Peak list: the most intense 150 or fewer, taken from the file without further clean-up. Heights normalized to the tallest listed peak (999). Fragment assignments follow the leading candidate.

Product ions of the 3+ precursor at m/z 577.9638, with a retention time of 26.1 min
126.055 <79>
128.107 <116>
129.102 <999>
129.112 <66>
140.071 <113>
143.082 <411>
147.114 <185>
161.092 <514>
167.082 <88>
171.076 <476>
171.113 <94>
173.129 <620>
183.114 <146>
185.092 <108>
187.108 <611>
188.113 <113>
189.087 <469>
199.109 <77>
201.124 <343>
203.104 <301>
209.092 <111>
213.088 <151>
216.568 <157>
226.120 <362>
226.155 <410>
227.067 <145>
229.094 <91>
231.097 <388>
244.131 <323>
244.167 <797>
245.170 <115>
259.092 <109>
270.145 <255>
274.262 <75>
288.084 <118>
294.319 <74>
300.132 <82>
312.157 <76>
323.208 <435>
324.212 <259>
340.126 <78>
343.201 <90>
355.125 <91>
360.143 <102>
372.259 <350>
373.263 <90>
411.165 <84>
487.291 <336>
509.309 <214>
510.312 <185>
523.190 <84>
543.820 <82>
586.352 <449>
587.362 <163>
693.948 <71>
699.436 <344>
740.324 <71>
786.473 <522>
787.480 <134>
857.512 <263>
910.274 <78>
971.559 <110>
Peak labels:
  147.114 y1
  244.167 y2
  372.259 y3
  487.291 y4
  586.352 y5
  699.436 y6
  786.473 y7
  857.512 y8
  971.559 y9
  189.087 b2
  129.102 y1-H2O
  226.155 y2-H2O
  171.076 b2-H2O
  270.145 b3-H2O
  161.092 a2
  300.132 internal-NNA
  343.201 internal-VDK
  360.143 internal-TEE
  245.170 y2 M+1
  373.263 y3 M+1
  787.480 y7 M+1
Putative peptide: STVTEENNASIVDKPK
Probability: 0.99
Competing matches: none close
Molecular formula: C72H122N20O29; Theoretical neutral mass: 1730.8687 Da; Precursor mass error: +0.5 ppm; Share of listed intensity explained: 49%; Backbone bonds with an ion: 10 of 15; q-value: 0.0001; Specificity: one end was not made by the enzyme; Order not fixed by the main ion series: S1-T2, V3-N7

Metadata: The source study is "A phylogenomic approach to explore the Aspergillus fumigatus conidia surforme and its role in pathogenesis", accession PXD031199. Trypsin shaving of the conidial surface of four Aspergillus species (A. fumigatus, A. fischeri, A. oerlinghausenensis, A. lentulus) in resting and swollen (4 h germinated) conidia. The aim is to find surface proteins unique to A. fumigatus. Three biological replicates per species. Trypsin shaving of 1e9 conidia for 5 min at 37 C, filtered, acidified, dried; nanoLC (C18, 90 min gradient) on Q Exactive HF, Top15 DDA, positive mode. Sample conditions: material: conidial surface peptides (trypsin shaving); medium: potato dextrose agar. Enzymatic digestion was performed using trypsin. Run on Q Exactive HF.